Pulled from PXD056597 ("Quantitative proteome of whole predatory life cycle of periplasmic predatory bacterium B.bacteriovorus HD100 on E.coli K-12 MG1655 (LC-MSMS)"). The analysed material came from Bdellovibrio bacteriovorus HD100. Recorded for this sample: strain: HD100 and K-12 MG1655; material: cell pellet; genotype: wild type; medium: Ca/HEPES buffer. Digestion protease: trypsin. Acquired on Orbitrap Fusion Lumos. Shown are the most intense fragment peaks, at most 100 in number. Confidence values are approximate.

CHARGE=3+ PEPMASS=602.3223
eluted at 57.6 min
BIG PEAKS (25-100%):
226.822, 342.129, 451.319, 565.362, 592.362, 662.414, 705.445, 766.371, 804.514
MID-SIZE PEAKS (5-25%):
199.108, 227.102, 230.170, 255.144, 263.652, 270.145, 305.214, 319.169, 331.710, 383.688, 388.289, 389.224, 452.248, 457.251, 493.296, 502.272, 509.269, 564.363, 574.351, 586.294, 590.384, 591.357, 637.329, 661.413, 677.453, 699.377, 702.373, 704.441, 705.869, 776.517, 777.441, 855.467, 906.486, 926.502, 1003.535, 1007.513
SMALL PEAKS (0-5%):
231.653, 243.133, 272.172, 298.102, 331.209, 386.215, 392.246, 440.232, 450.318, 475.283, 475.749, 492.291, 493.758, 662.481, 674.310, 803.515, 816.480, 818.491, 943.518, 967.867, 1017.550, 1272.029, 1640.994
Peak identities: 272.172 (y2+), 386.215 (y3+), 457.251 (y4+), 586.294 (y5+), 699.377 (y6+), 855.467 (y8+), 926.502 (y9+), 452.248 (b1+), 509.269 (b2+), 637.329 (b3+), 766.371 (b4+), 1007.513 (b7+), 255.144 (y2-NH3+), 702.373 (b4-CH4SO+), 943.518 (b7-CH4SO+), 305.214 (intact tag)
Top candidate: [+304.2071]-M[+15.9949]GQEIAGVIEANPR - 0.99
Mods: a TMTpro tag on the N-terminus and oxidation on M1
Monoisotopic mass: 1803.9474 Da
Error: -1.3 ppm
From protein: 4-hydroxy-tetrahydrodipicolinate reductase (dapB, Q6MRM8)
Precursor neutral mass: 1803.945 Da
Stretches of unproven order: P13-R14
Looks chimeric with: [+304.2071]-STVIVPEDPNK[+304.2071], charge 3, m/z 603.02; its peaks: 451.319 (y1+), 493.296 (b2+), 565.362 (y2+), 592.362 (b3+), 662.414 (y3+), 705.445 (b4+), 777.441 (y4+), 804.514 (b5+), 906.486 (y5+), 1003.535 (y6+)